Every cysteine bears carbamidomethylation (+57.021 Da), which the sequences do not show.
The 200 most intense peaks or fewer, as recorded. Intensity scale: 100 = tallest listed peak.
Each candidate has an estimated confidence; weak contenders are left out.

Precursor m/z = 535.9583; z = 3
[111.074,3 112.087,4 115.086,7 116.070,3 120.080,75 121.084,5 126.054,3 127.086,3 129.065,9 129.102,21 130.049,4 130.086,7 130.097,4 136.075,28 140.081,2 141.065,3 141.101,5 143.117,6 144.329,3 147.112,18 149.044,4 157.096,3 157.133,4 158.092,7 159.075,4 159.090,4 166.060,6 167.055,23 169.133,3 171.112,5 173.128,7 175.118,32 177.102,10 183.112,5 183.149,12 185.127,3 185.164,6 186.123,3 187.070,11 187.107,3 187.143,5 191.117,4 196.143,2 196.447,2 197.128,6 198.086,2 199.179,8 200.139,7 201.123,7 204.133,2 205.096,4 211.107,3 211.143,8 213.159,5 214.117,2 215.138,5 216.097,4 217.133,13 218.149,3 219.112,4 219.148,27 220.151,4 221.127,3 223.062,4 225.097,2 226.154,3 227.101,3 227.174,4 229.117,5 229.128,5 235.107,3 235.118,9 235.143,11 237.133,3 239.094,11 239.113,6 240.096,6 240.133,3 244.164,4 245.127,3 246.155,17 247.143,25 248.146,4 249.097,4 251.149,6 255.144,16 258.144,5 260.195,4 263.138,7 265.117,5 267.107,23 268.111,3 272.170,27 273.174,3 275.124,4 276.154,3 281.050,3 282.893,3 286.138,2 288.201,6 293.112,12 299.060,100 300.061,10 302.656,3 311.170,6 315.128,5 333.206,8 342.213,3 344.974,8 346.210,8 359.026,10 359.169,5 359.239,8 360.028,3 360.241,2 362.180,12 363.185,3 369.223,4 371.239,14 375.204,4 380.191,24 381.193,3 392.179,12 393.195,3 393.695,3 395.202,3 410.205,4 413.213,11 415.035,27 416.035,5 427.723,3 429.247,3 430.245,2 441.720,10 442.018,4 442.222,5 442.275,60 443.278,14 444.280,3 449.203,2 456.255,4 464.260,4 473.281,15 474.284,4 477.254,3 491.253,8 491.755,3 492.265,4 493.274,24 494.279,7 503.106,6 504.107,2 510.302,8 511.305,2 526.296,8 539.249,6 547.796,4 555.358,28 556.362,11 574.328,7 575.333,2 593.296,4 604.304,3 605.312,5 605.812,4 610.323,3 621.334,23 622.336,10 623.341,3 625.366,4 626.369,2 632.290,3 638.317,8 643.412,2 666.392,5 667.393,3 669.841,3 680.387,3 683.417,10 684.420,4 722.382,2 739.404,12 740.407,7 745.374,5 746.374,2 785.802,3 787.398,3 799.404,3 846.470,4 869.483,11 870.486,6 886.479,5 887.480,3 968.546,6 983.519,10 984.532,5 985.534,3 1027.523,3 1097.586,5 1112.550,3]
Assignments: 175.118 y(1) | 272.170 y(2) | 371.239 y(3) | 186.123 y(3)^2 | 442.275 y(4) | 555.358 y(5) | 683.417 y(6) | 342.213 y(6)^2 | 869.483 y(8) | 968.546 y(9) | 1097.586 y(10) | 247.143 b(2) | 346.210 b(3) | 638.317 b(5) | 158.092 y(1)-17 | 255.144 y(2)-17 | 666.392 y(6)-17 | 219.148 a(2) | 610.323 a(5) | 286.138 internal EVG | 315.128 internal GEQ | 392.179 internal VYE | 410.205 internal FVY | 449.203 internal YEVG | 539.249 internal FVYE | 112.087 imm(R-17) | 120.080 imm(F) | 136.075 imm(Y) | 121.084 imm(F) iso1 | 220.151 a(2) iso1 | 248.146 b(2) iso1 | 273.174 y(2) iso1 | 443.278 y(4) iso1 | 444.280 y(4) iso2 | 556.362 y(5) iso1 | 667.393 y(6)-17 iso1 | 684.420 y(6) iso1 | 870.486 y(8) iso1
Peptide call: VFVYEVGEQIAVPR
Posterior probability: 99%
Lower-ranked matches: none close
Modified residues: none
Elemental formula: C75H116N18O21
Calculated mass: 1604.8562 Da
Precursor mass error: -2.0 ppm
Intensity explained: 32%
Cleavages seen: 11 of 13
From protein: Dynein cytoplasmic 1 intermediate chain 2 (DYNC1I2, A0A671YPM8)
Residues: 606-619
Protein's organism: Sparus aurata
Residues whose order the peaks leave open: V1-F2, G7-E8
Likely also present: IPPHHYIHVLDQNTNIAR (4+, m/z 535.29): 211.143 b(2) | 246.155 y(2) | 359.239 y(3) | 473.281 y(4) | 574.328 y(5) | 745.374 b(6)

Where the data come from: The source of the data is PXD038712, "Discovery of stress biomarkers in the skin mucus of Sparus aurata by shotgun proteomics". Taxon: Sparus aurata. Recorded for this sample: material: skin mucus; treatment: hypoxia. The proteins underwent trypsin digestion. The peptides were measured on Q Exactive.